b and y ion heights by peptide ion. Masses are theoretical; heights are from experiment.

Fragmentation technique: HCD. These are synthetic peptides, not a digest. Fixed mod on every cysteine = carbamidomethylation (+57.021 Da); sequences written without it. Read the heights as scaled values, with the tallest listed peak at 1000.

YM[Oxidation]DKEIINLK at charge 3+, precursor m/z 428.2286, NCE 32
m/z = 147.113, int = 700, ion = y1
m/z = 244.166, int = 40, ion = y4++
m/z = 260.197, int = 600, ion = y2
m/z = 277.618, int = 20, ion = b4++
m/z = 300.708, int = 30, ion = y5++
m/z = 311.106, int = 220, ion = b2
m/z = 342.139, int = 90, ion = b5++
m/z = 374.240, int = 930, ion = y3
m/z = 398.681, int = 30, ion = b6++
m/z = 426.133, int = 150, ion = b3
m/z = 429.276, int = 160, ion = y7++
m/z = 486.790, int = 150, ion = y8++
m/z = 487.324, int = 1000, ion = y4
m/z = 554.228, int = 90, ion = b4
m/z = 560.308, int = 410, ion = y9++
m/z = 600.408, int = 360, ion = y5
m/z = 683.271, int = 260, ion = b5
m/z = 729.451, int = 280, ion = y6
m/z = 796.355, int = 110, ion = b6
m/z = 857.545, int = 40, ion = y7
m/z = 909.439, int = 20, ion = b7
m/z = 972.572, int = 20, ion = y8

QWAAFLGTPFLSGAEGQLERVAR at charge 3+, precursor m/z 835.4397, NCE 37
m/z = 175.119, int = 300, ion = y1
m/z = 246.156, int = 60, ion = y2
m/z = 251.166, int = 10, ion = y4++
m/z = 315.145, int = 210, ion = b2
m/z = 345.224, int = 90, ion = y3
m/z = 386.182, int = 240, ion = b3
m/z = 457.219, int = 60, ion = b4
m/z = 464.770, int = 110, ion = y8++
m/z = 501.326, int = 120, ion = y4
m/z = 564.810, int = 20, ion = y10++
m/z = 593.320, int = 50, ion = y11++
m/z = 604.288, int = 20, ion = b5
m/z = 630.368, int = 10, ion = y5
m/z = 636.836, int = 110, ion = y12++
m/z = 693.378, int = 90, ion = y13++
m/z = 743.452, int = 10, ion = y6
m/z = 766.913, int = 70, ion = y14++
m/z = 815.439, int = 780, ion = y15++
m/z = 865.963, int = 140, ion = y16++
m/z = 894.474, int = 1000, ion = y17++
m/z = 928.532, int = 130, ion = y8
m/z = 951.016, int = 570, ion = y18++
m/z = 1024.550, int = 440, ion = y19++
m/z = 1057.575, int = 20, ion = y9
m/z = 1060.068, int = 370, ion = y20++
m/z = 1095.587, int = 560, ion = y21++
m/z = 1128.612, int = 20, ion = y10
m/z = 1185.633, int = 40, ion = y11
m/z = 1188.627, int = 30, ion = y22++
m/z = 1272.666, int = 70, ion = y12
m/z = 1385.750, int = 30, ion = y13
m/z = 1629.871, int = 40, ion = y15

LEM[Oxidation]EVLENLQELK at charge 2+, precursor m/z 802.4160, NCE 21
m/z = 147.113, int = 200, ion = y1
m/z = 243.134, int = 100, ion = b2
m/z = 260.197, int = 167, ion = y2
m/z = 389.239, int = 233, ion = y3
m/z = 390.169, int = 200, ion = b3
m/z = 517.298, int = 233, ion = y4
m/z = 519.212, int = 300, ion = b4
m/z = 618.280, int = 633, ion = b5
m/z = 630.382, int = 100, ion = y5
m/z = 681.353, int = 800, ion = y11++
m/z = 731.364, int = 300, ion = b6
m/z = 744.425, int = 367, ion = y6
m/z = 745.874, int = 100, ion = y12++
m/z = 860.407, int = 167, ion = b7
m/z = 873.468, int = 633, ion = y7
m/z = 974.450, int = 67, ion = b8
m/z = 986.552, int = 1000, ion = y8
m/z = 1085.620, int = 267, ion = y9
m/z = 1087.534, int = 133, ion = b9
m/z = 1214.663, int = 200, ion = y10
m/z = 1344.635, int = 67, ion = b11
m/z = 1361.698, int = 100, ion = y11
m/z = 1457.719, int = 100, ion = b12

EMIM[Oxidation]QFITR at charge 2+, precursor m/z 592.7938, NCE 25
m/z = 175.119, int = 230, ion = y1
m/z = 261.090, int = 450, ion = b2
m/z = 276.167, int = 640, ion = y2
m/z = 374.174, int = 90, ion = b3
m/z = 389.251, int = 480, ion = y3
m/z = 406.210, int = 520, ion = y6++
m/z = 462.752, int = 1000, ion = y7++
m/z = 521.210, int = 40, ion = b4
m/z = 528.272, int = 130, ion = y8++
m/z = 536.319, int = 600, ion = y4
m/z = 649.268, int = 20, ion = b5
m/z = 664.378, int = 870, ion = y5
m/z = 796.337, int = 40, ion = b6
m/z = 811.413, int = 950, ion = y6
m/z = 909.421, int = 20, ion = b7
m/z = 924.497, int = 460, ion = y7

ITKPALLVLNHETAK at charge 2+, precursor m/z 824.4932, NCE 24
m/z = 147.113, int = 20, ion = y1
m/z = 215.139, int = 70, ion = b2
m/z = 218.150, int = 20, ion = y2
m/z = 319.198, int = 40, ion = y3
m/z = 343.234, int = 120, ion = b3
m/z = 440.287, int = 30, ion = b4
m/z = 448.240, int = 50, ion = y4
m/z = 511.324, int = 30, ion = b5
m/z = 585.299, int = 20, ion = y5
m/z = 624.408, int = 80, ion = b6
m/z = 653.380, int = 400, ion = y12++
m/z = 699.342, int = 90, ion = y6
m/z = 717.427, int = 620, ion = y13++
m/z = 737.492, int = 50, ion = b7
m/z = 751.440, int = 60, ion = b14++
m/z = 767.951, int = 120, ion = y14++
m/z = 812.426, int = 140, ion = y7
m/z = 836.560, int = 80, ion = b8
m/z = 911.495, int = 160, ion = y8
m/z = 949.644, int = 30, ion = b9
m/z = 1024.579, int = 230, ion = y9
m/z = 1137.663, int = 80, ion = y10
m/z = 1200.746, int = 30, ion = b11
m/z = 1208.700, int = 70, ion = y11
m/z = 1305.753, int = 1000, ion = y12
m/z = 1430.837, int = 20, ion = b13
m/z = 1433.848, int = 30, ion = y13

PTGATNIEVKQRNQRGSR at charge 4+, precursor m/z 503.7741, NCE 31
m/z = 175.119, int = 165, ion = y1
m/z = 199.108, int = 88, ion = b2
m/z = 410.238, int = 77, ion = y10+++
m/z = 528.961, int = 55, ion = y13+++
m/z = 562.643, int = 220, ion = y14+++
m/z = 565.318, int = 22, ion = y9++
m/z = 570.306, int = 66, ion = b11++
m/z = 584.315, int = 33, ion = b16+++
m/z = 586.322, int = 165, ion = y15+++
m/z = 605.330, int = 978, ion = y16+++
m/z = 614.853, int = 66, ion = y10++
m/z = 639.012, int = 1000, ion = y17+++
m/z = 679.374, int = 88, ion = y11++
m/z = 735.916, int = 88, ion = y12++
m/z = 792.938, int = 88, ion = y13++
m/z = 843.461, int = 66, ion = y14++

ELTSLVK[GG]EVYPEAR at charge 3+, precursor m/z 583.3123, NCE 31
m/z = 175.119, int = 40, ion = y1
m/z = 236.629, int = 190, ion = y4++
m/z = 243.134, int = 90, ion = b2
m/z = 246.156, int = 190, ion = y2
m/z = 318.161, int = 70, ion = y5++
m/z = 344.182, int = 20, ion = b3
m/z = 375.199, int = 50, ion = y3
m/z = 431.214, int = 20, ion = b4
m/z = 443.256, int = 30, ion = b7++
m/z = 472.251, int = 1000, ion = y4
m/z = 544.298, int = 20, ion = b5
m/z = 553.285, int = 150, ion = y8++
m/z = 602.820, int = 100, ion = y9++
m/z = 635.315, int = 630, ion = y5
m/z = 643.366, int = 40, ion = b6
m/z = 659.362, int = 30, ion = y10++
m/z = 702.878, int = 30, ion = y11++
m/z = 734.383, int = 220, ion = y6
m/z = 753.402, int = 60, ion = y12++
m/z = 863.426, int = 220, ion = y7
m/z = 1014.547, int = 20, ion = b8
m/z = 1105.564, int = 80, ion = y8
m/z = 1204.632, int = 10, ion = y9

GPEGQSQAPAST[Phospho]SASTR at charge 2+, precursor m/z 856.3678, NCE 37
m/z = 155.081, int = 620, ion = b2
m/z = 175.119, int = 280, ion = y1
m/z = 276.167, int = 150, ion = y2
m/z = 284.124, int = 900, ion = b3
m/z = 341.146, int = 280, ion = b4
m/z = 363.199, int = 280, ion = y3
m/z = 434.236, int = 210, ion = y4
m/z = 469.204, int = 290, ion = b5
m/z = 479.206, int = 60, ion = y9++
m/z = 521.268, int = 830, ion = y5
m/z = 556.236, int = 160, ion = b6
m/z = 684.295, int = 100, ion = b7
m/z = 702.282, int = 60, ion = y6
m/z = 755.332, int = 170, ion = b8
m/z = 789.314, int = 60, ion = y7
m/z = 852.385, int = 50, ion = b9
m/z = 923.422, int = 50, ion = b10
m/z = 957.404, int = 1000, ion = y9
m/z = 1010.454, int = 60, ion = b11
m/z = 1028.441, int = 290, ion = y10
m/z = 1243.531, int = 250, ion = y12
m/z = 1428.611, int = 60, ion = y14

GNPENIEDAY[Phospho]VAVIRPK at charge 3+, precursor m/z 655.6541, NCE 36
m/z = 147.113, int = 250, ion = y1
m/z = 172.072, int = 210, ion = b2
m/z = 244.166, int = 240, ion = y2
m/z = 306.713, int = 50, ion = y5++
m/z = 342.232, int = 110, ion = y6++
m/z = 400.267, int = 270, ion = y3
m/z = 513.351, int = 590, ion = y4
m/z = 612.419, int = 670, ion = y5
m/z = 670.834, int = 40, ion = y11++
m/z = 683.456, int = 1000, ion = y6
m/z = 782.525, int = 480, ion = y7
m/z = 897.445, int = 50, ion = y15++
m/z = 1025.554, int = 150, ion = y8
m/z = 1096.591, int = 170, ion = y9
m/z = 1211.618, int = 200, ion = y10
m/z = 1340.661, int = 160, ion = y11